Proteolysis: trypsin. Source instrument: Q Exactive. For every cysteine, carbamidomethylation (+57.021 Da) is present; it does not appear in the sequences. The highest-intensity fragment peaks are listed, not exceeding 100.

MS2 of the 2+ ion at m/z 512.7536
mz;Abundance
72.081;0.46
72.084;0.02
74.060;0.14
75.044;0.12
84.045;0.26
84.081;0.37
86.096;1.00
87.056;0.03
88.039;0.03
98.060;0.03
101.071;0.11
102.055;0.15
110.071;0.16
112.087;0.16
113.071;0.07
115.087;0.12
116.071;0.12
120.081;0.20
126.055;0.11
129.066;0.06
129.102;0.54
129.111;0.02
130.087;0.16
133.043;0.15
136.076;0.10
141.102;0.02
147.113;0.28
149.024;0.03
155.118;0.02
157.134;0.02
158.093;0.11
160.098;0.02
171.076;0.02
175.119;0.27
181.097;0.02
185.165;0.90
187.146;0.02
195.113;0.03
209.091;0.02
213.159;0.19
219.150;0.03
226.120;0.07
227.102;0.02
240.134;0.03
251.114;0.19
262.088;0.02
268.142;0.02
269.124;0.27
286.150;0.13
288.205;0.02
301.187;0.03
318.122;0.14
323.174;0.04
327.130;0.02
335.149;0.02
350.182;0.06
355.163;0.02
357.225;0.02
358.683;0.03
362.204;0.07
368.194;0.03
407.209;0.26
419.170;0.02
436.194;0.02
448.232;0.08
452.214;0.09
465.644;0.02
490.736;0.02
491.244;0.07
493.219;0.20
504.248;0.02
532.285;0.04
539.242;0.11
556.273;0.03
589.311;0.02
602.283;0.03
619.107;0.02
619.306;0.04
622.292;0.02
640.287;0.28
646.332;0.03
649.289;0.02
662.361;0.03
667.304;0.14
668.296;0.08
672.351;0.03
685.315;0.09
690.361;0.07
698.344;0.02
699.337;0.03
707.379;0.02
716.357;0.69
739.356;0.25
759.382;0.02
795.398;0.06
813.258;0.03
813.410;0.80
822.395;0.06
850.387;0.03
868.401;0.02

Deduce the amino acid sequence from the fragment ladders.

For precursor m/z 512.7536 and charge 2+: neutral mass 1023.493 Da.

y series from the C-terminal end, starting value H2O + H+ (19.018):
y1 175.119: +156.101 = R
y2 335.149: +160.030 = C(+57.02)
y3 436.194: +101.045 = T
y4 493.219: +57.025 = G
y5 640.287: +147.068 = F
y6 739.356: +99.069 = V
Last y -> MH+ (whole peptide): 285.14 = possibly E + R, or V + W (order not shown)

Here is the b series, read from the N-terminus and starting from a proton (1.007):
b2 286.150: +285.143 = possibly E + R, or V + W (order not shown)
b4 532.285: +246.135 = possibly F + V (order not shown)
b5 589.311: +57.026 = G
b6 690.361: +101.050 = T
b7 850.387: +160.026 = C(+57.02)
The whole peptide (MH+ - H2O) lies 156.10 above the last b ion, matching R

Sequence with mass gaps: [285.143 Da]VFGTCR.

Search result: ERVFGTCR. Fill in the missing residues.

- ER: calculated 285.144, observed 285.143
Calculated mass 1023.492 Da; observed 1023.493 Da.

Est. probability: 99%
Peaks accounted for: 72.08 (imm. V), 74.06 (imm. T), 84.05 (imm. E-H2O), 102.06 (a(1)), 112.09 (imm. R-NH3), 120.08 (imm. F), 133.04 (imm. C(cam)), 158.09 (y(1)-NH3), 175.12 (y(1)), 268.14 (b(2)-H2O), 269.12 (b(2)-NH3), 286.15 (b(2)), 318.12 (y(2)-NH3), 335.15 (y(2)), 357.23 (a(3)), 368.19 (b(3)-NH3), 419.17 (y(3)-NH3), 436.19 (y(3)), 448.23 (y(7)(2+)), 493.22 (y(4)), 532.29 (b(4)), 589.31 (b(5)), 640.29 (y(5)), 662.36 (a(6)), 672.35 (b(6)-H2O), 690.36 (b(6)), 739.36 (y(6)), 822.40 (a(7)), 850.39 (b(7))